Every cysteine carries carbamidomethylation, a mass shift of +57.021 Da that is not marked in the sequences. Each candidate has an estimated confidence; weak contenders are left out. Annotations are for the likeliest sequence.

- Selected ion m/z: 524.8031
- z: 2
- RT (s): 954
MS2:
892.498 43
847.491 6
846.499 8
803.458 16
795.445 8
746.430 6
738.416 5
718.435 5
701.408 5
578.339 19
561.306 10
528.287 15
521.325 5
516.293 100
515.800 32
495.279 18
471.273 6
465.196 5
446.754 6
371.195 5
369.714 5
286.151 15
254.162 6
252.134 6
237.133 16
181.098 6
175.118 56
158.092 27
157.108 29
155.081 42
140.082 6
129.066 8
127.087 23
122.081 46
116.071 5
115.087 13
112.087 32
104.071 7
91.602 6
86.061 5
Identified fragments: 112.087 -> imm R-NH3, 127.087 -> int. PG-CO, 129.066 -> int. AG, 155.081 -> int. PG, 157.108 -> y1-H2O, 158.092 -> y1-NH3, 175.118 -> y1, 237.133 -> b2-NH3, 252.134 -> int. PGP, 254.162 -> b2, 286.151 -> y3-NH3, 369.714 -> y8^2, 446.754 -> y10^2, 471.273 -> y5, 515.800 -> prec-H2O^2, 516.293 -> prec-NH3^2, 521.325 -> b5, 528.287 -> y6, 561.306 -> b6-NH3, 578.339 -> b6, 718.435 -> a8, 738.416 -> y8, 746.430 -> b8, 795.445 -> y9, 803.458 -> b9, 892.498 -> y10
Best match: RPGPIGPAGAR
Match probability: 99%
Competing matches: -
Monoisotopic mass: 1047.5938 Da | Taxon: Homo sapiens | Precursor neutral mass: 1047.592 Da | Residues whose order the peaks leave open: P4-I5, P7-A8

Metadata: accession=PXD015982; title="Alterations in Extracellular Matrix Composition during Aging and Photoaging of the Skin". Sampled organism(s): Homo sapiens. Experimental condition: material: skin, forearm (sun-exposed); extract: insoluble ECM fraction (CNBr digest). Digestion of the proteins employed trypsin. The instrument was LTQ Orbitrap Velos.